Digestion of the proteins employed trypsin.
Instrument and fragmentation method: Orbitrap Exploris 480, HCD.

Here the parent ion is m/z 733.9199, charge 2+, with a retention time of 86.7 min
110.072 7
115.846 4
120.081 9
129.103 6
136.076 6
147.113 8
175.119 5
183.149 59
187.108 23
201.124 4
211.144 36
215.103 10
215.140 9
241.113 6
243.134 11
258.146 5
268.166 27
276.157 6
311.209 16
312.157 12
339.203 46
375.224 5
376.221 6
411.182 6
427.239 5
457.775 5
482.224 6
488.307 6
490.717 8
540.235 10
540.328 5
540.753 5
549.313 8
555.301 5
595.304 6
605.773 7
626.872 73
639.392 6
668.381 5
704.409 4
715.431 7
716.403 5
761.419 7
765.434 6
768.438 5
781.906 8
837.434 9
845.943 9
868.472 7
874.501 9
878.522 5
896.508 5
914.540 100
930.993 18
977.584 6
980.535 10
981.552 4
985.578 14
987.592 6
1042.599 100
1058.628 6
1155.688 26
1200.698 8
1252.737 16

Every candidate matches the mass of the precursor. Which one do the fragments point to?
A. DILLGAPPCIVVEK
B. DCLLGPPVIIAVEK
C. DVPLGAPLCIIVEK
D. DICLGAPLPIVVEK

DVPLGAPLCIIVEK, labeled C.

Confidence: secure
Fragment matches: y1+ +K 147.11 | y2+ +E 276.16 | y3+ +V 375.22 | y4+ +I 488.31 | y6+ +CI 704.41 | y8+ +PL 914.54 | y8++ 457.78 | y9+ +A 985.58 | y10+ +G 1042.60 | y11+ +L 1155.69 | y12+ +P 1252.74 | y12++ 626.87 | b2+ +DV 215.10 | b3+ +P 312.16 | y1-H2O+ 129.10 | y2-H2O+ 258.15 | a2+ 187.11 | PL-CO internal 183.15 | PL internal 211.14 | PLG internal 268.17 | PLGA internal 339.20 | PLCI internal 427.24 | PLCIIV internal 639.39